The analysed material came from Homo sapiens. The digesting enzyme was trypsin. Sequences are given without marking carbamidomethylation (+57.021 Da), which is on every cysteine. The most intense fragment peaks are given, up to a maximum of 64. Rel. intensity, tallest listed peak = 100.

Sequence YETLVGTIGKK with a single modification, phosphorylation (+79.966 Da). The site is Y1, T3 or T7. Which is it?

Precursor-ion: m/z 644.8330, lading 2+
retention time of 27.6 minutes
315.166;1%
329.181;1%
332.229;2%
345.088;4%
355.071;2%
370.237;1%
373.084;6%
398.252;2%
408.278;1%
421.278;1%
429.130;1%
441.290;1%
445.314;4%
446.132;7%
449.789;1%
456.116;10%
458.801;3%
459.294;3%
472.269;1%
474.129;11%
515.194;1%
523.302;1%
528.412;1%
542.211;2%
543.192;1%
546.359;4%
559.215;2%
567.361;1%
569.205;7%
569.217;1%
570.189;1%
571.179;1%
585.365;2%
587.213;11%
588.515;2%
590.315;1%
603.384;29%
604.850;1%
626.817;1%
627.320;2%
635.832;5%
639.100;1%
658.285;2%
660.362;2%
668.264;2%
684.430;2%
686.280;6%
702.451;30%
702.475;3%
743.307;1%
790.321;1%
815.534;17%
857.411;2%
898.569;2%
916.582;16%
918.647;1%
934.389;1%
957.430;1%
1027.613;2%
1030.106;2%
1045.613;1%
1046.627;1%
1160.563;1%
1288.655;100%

The modified site is Y1, giving Y[Phospho]ETLVGTIGKK. The modification must be on Y1, not on T3, to fit b2 at 373.084, y9 2+ at 458.801 and y9 at 916.582. Y1, not T7, is consistent with y6 at 603.384, y7 at 702.451 and y8 at 815.534.

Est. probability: 0.99
Identified fragments:
332.229: y3
445.314: y4
546.359: y5
603.384: y6
702.451: y7
815.534: y8
408.278: y8 2+
916.582: y9
458.801: y9 2+
1045.613: y10
373.084: b2
474.129: b3
587.213: b4
686.280: b5
743.307: b6
957.430: b8
585.365: y6-H2O
898.569: y9-H2O
449.789: y9-H2O 2+
1027.613: y10-H2O
355.071: b2-H2O
456.116: b3-H2O
569.205: b4-H2O
668.264: b5-H2O
345.088: a2
446.132: a3
559.215: a4
658.285: a5
635.832: p-H2O 2+
1288.655: p
329.181: GTIG internal